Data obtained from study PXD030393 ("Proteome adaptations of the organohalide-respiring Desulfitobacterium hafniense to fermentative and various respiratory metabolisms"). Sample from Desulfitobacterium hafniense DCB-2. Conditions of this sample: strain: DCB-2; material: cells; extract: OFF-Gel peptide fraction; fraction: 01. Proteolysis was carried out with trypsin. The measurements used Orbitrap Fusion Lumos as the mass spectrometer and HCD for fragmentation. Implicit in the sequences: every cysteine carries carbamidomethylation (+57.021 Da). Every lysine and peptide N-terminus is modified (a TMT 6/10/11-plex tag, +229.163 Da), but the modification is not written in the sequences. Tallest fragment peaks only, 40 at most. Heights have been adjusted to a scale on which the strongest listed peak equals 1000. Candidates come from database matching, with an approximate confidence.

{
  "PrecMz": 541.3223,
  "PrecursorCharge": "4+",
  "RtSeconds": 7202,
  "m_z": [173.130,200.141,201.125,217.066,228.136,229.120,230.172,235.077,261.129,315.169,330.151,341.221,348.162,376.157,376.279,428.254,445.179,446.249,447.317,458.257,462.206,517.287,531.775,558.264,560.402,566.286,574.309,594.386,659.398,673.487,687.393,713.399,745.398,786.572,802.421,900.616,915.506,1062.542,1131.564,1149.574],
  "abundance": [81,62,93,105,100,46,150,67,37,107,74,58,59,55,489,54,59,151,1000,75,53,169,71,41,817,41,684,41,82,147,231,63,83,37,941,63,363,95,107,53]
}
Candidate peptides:
1. SEAGIDIM(ox)SINLLLAK 99%
Modified residues: oxidation on M8; Formula: C90[13C]8H170N20[15N]2O29S; Error: +7.7 ppm; Matched intensity: 93%; Bond coverage: 14 of 15; Protein: Iron-sulfur cluster carrier protein (Dhaf_1985, B8FRB0); Position in protein: 103-118; Taxon: Desulfitobacterium hafniense; Neutral mass: 2161.260 Da; Stretches of unproven order: S1-E2
Peak identities: SI-CO internal = 173.130, IN-CO internal = 200.141, SI internal = 201.125, M(ox)S-H2O internal = 217.066, IN internal = 228.136, ID internal = 229.120, cleaved tag = 230.172, M(ox)S internal = 235.077, IM(ox) internal = 261.129, SIN internal = 315.169, IM(ox)S-H2O internal = 330.151, INL internal = 341.221, IM(ox)S internal = 348.162, DIM(ox) internal = 376.157, y1 = 376.279, SINL internal = 428.254, b2 = 446.249, y2 = 447.317, M(ox)SIN internal = 462.206, b3 = 517.287, y3 = 560.402, b4 = 574.309, a5 = 659.398, y4 = 673.487, b5 = 687.393, y5 = 786.572, b6 = 802.421, y6 = 900.616, b7 = 915.506, b8 = 1062.542, b9-H2O = 1131.564, b9 = 1149.574